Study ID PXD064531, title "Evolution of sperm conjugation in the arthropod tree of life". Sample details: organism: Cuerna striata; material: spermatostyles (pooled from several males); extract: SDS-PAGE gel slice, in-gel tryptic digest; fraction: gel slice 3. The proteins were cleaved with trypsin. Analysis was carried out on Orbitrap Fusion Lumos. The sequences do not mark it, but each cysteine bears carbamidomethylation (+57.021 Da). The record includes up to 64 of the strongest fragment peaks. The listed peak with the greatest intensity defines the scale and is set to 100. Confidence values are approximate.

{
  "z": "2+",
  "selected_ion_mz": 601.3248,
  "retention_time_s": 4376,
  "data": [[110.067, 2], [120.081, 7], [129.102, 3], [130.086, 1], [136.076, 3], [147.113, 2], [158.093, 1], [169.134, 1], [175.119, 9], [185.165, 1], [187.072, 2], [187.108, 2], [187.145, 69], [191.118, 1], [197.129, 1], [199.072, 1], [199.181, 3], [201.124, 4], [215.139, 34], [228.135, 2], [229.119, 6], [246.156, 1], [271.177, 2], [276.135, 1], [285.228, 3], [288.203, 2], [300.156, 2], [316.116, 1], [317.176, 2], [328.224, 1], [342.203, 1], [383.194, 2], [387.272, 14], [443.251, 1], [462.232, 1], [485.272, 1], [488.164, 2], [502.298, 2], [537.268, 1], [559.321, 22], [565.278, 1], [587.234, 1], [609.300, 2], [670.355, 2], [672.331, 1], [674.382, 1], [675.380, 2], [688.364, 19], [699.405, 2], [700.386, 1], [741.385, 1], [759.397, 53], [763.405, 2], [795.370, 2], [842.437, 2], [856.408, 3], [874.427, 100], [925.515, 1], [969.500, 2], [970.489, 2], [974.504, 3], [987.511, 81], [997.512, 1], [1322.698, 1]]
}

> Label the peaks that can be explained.
175.119 = y(1) +R, 288.203 = y(2) +L, 387.272 = y(3) +V, 502.298 = y(4) +D, 559.321 = y(5) +G, 688.364 = y(6) +E, 759.397 = y(7) +A, 874.427 = y(8) +D, 987.511 = y(9) +I, 215.139 = b(2) +TL, 328.224 = b(3) +I, 443.251 = b(4) +D, 158.093 = y(1)-NH3, 271.177 = y(2)-NH3, 485.272 = y(4)-NH3, 670.355 = y(6)-H2O, 741.385 = y(7)-H2O, 969.500 = y(9)-H2O, 970.489 = y(9)-NH3, 197.129 = b(2)-H2O, 187.145 = a(2), 187.072 = internal-DA, 201.124 = internal-ID-CO, 229.119 = internal-ID, 300.156 = internal-IDA, 316.116 = internal-DAE, 342.203 = internal-LID

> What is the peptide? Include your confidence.
TLIDAEGDVLR
Est. probability: 99%

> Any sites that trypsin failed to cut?
Zero.

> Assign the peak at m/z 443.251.
What appears at m/z 443.251 is b(4), namely the first 4 residues (TLID), charge 1+.

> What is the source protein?
Probable methylmalonate-semialdehyde/malonate-semialdehyde dehydrogenase [acylating], mitochondrial (g.40627, A0A1B6FTY0, Cuerna arida), residues 116 to 126.

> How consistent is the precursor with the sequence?
m/z calculated: 601.3248. Resulting error: 0.0 ppm.